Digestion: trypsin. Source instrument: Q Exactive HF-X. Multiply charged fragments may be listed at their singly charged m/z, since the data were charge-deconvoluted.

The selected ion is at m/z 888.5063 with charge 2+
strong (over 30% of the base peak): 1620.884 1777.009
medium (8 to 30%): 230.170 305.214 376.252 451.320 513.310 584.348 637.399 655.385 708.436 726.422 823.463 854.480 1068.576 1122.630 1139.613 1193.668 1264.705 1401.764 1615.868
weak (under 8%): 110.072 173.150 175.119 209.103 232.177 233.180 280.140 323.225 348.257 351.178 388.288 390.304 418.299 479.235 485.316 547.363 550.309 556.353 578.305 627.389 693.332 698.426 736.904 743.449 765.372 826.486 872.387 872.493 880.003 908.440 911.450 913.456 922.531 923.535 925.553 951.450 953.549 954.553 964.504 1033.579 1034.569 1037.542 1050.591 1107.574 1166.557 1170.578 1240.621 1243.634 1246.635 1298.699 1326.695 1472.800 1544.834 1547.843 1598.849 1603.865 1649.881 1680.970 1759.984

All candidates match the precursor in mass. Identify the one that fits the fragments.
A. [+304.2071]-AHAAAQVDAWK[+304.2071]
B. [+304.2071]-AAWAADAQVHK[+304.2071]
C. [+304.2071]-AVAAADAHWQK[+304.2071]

Pick A, [+304.2071]-AHAAAQVDAWK[+304.2071]. For the b and y ions, the match counts are 15 for A, 2 for B and 2 for C.

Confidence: 99%
Peak labels: {"imm. H": 110.072, "internal-HA": 209.103, "internal-HAA": 280.140, "cleaved tag": 305.214, "a1": 348.257, "internal-HAAA": 351.178, "b1": 376.252, "y1": 451.320, "a2": 485.316, "b2": 513.310, "a3": 556.353, "b3": 584.348, "a4": 627.389, "y2": 637.399, "b4": 655.385, "a5": 698.426, "y3": 708.436, "b5": 726.422, "y4": 823.463, "a6": 826.486, "b6": 854.480, "y5": 922.531, "a7": 925.553, "b7": 953.549, "y6": 1050.591, "b8": 1068.576, "b9": 1139.613}